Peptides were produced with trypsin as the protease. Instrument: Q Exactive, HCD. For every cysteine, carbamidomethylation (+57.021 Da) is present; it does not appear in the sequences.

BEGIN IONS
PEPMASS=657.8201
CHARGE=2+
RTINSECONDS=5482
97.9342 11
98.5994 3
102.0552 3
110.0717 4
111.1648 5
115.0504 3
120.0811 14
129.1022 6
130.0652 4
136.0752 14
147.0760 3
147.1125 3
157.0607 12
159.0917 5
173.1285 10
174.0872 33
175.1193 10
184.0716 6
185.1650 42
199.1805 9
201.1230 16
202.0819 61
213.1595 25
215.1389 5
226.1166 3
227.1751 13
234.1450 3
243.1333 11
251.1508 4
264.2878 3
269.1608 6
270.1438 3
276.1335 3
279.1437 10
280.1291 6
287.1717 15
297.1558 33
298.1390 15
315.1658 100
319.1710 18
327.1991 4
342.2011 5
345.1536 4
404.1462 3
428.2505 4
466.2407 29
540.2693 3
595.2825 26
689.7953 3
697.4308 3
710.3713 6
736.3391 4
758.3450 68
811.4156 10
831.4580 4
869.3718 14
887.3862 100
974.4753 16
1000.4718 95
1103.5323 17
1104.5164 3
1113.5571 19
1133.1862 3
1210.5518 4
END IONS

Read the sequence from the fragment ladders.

Precursor record: m/z 657.8201 | charge 2+ | neutral mass 1313.626 Da.

The y ions, taken from the C-terminus, build up from water plus a proton (19.018):
y1 175.1193: +156.1015 = R
y3 319.1710: +144.0517 = a gap, perhaps G + S
y4 466.2407: +147.0697 = F
y5 595.2825: +129.0418 = E
y6 758.3450: +163.0625 = Y
y7 887.3862: +129.0412 = E
y8 1000.4718: +113.0856 = L/I
y9 1113.5571: +113.0853 = L/I
What remains between the final y ion and the whole peptide (MH+)? 201.08 = a gap, perhaps N + S

b ladder, starting at 1.007 for a proton, read from the N-terminus:
b2 202.0819: +201.0746 = a gap, perhaps N + S
b3 315.1658: +113.0839 = L/I
b4 428.2505: +113.0847 = L/I

Combined: [201.0746 Da]LLEYEF[144.0517 Da]R. These steps give only the mass of each gap. L = Leu or Ile.

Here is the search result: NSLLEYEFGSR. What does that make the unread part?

NS accounts for the 201.0746 gap (calc. 201.075).
GS accounts for the 144.0517 gap (calc. 144.053).
Whole peptide: calculated 1313.625 Da, measured 1313.626.

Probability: 0.99
Explained peaks: imm E = 102.06; imm F = 120.08; imm Y = 136.08; internal SL-CO = 173.13; a(2) = 174.09; y(1) = 175.12; b(2)-H2O = 184.07; internal LL-CO = 199.18; internal SL = 201.12; b(2) = 202.08; internal LE-CO = 215.14; internal LL = 227.18; internal LE = 243.13; a(3) = 287.17; b(3)-H2O = 297.16; b(3)-NH3 = 298.14; b(3) = 315.17; y(3) = 319.17; b(4) = 428.25; y(4) = 466.24; b(5)-NH3 = 540.27; y(5) = 595.28; y(6) = 758.35; y(7)-H2O = 869.37; y(7) = 887.39; y(8) = 1000.47; y(9) = 1113.56